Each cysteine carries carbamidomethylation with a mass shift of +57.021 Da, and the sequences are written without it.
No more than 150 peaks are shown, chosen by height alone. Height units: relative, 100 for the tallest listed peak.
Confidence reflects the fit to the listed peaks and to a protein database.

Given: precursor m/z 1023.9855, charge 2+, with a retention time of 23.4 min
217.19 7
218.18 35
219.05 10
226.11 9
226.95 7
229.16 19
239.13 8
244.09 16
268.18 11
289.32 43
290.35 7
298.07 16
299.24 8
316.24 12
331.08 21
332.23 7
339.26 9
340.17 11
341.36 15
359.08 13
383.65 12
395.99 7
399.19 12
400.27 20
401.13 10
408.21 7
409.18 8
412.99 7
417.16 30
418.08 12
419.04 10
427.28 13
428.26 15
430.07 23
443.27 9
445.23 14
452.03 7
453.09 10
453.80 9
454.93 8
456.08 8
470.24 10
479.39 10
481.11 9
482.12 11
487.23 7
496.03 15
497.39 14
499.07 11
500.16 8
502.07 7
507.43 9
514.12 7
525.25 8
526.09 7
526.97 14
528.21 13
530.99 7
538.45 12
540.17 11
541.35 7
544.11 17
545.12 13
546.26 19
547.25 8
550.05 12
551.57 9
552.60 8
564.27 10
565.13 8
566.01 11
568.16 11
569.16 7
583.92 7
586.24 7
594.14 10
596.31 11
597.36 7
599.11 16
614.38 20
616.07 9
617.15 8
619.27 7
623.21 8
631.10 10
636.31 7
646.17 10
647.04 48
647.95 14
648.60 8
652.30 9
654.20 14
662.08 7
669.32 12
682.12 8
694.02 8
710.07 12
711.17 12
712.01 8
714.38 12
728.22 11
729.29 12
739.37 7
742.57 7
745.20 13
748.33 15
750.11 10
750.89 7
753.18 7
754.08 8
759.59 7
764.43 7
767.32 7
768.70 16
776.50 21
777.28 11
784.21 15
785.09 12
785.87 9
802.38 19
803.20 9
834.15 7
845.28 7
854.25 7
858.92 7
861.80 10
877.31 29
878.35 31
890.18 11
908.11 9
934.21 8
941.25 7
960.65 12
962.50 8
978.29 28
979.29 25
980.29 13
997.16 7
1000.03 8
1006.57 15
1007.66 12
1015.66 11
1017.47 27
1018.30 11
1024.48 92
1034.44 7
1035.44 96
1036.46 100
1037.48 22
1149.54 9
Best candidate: VSENNSNGPIGTTETEQAAK, probability 0.99
PTMs: none
Formula: C82H135N25O36
Protein's organism: Bacillus subtilis
Precursor neutral mass: 2045.956 Da
Order not shown by the fragments: V1-E3, P9-I10, A19-K20
Annotated peaks: 1035.44 (y10) | 647.04 (y6) | 289.32 (y3) | 218.18 (y2) | 417.16 (y4) | 877.31 (y8) | 978.29 (y9) | 430.07 (b4) | 776.50 (y7) | 546.26 (y5) | 802.38 (b8) | 544.11 (b5) | 298.07 (b3-H2O) | 784.21 (b8-H2O) | 647.95 (y6+i) | 745.20 (b7) | 418.08 (y4+i) | 316.24 (b3) | 399.19 (y4-H2O) | 728.22 (b7-NH3) | 631.10 (b6) | 803.20 (b8+i) | 547.25 (y5+i) | 412.99 (b4-NH3)

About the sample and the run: The origin of the sample is Bacillus subtilis subsp. subtilis NCIB 3610 = ATCC 6051 = DSM 10. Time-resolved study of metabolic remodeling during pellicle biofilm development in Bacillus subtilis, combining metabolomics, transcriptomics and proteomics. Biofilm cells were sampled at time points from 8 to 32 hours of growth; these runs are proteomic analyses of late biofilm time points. The sample: strain: NCIB 3610; material: pellicle biofilm cells; time: 32 h. Digestion enzyme: trypsin. Dissociation method: HCD. MS2 resolution: low (0.5 m/z tolerance).